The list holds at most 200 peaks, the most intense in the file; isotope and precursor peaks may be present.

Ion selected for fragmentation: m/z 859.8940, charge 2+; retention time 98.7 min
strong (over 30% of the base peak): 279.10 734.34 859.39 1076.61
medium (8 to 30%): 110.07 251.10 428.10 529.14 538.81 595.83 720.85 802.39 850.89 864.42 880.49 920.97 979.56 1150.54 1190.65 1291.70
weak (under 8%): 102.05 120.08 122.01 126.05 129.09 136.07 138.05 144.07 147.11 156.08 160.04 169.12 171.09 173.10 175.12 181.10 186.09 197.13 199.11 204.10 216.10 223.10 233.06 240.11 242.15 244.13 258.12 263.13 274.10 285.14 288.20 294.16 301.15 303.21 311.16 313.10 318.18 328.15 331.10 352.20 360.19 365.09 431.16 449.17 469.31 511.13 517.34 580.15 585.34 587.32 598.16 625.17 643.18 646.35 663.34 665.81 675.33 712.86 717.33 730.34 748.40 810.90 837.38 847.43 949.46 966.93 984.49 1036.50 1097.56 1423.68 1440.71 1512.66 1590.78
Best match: DYC[Methylthio]TNPVFSETLKR (high)
Modifications: methylthio (MMTS) blocking on C3; Molecular formula: C74H115N19O24S2; Monoisotopic mass: 1717.7804 Da; Bond coverage: 10 of 13; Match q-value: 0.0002; Taxon: Heligmosomoides polygyrus; Residues whose order the peaks leave open: F8-E10, T11-L12
Ions assigned:
* 175.12 = y1 +R
* 303.21 = y2 +K
* 517.34 = y4 +TL
* 880.49 = y7 +FSE
* 979.56 = y8 +V
* 1076.61 = y9 +P
* 538.81 = y9²⁺
* 1190.65 = y10 +N
* 595.83 = y10²⁺
* 1291.70 = y11 +T
* 646.35 = y11²⁺
* 1440.71 = y12 +C[Methylthio]
* 720.85 = y12²⁺
* 802.39 = y13²⁺ +Y
* 279.10 = b2 +DY
* 428.10 = b3 +C[Methylthio]
* 529.14 = b4 +T
* 643.18 = b5 +N
* 587.32 = y10-NH3²⁺
* 1423.68 = y12-NH3
* 511.13 = b4-H2O
* 625.17 = b5-H2O
* 251.10 = a2
* 850.89 = parent-H2O²⁺
* 197.13 = internal-PV
* 216.10 = internal-TN
* 365.09 = internal-C[Methylthio]TN
* 102.05 = imm E
* 120.08 = imm F
* 136.07 = imm Y

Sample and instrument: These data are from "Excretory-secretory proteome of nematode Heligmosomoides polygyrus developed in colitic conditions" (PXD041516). Species sampled: Heligmosomoides polygyrus bakeri. The study compares the excretory-secretory proteins of Heligmosomoides polygyrus bakeri fourth-stage larvae, males and females, that developed in mice with dextran sulphate sodium-induced colitis or in untreated control mice. Larvae were collected six days after infection, cultured by sex, and their secreted proteins identified by LC-MS/MS. Conditions of this sample: material: excretory-secretory products; time: L4 stage (6 days post infection). Protease used: trypsin. What were the spectra measured on? LTQ Orbitrap Elite.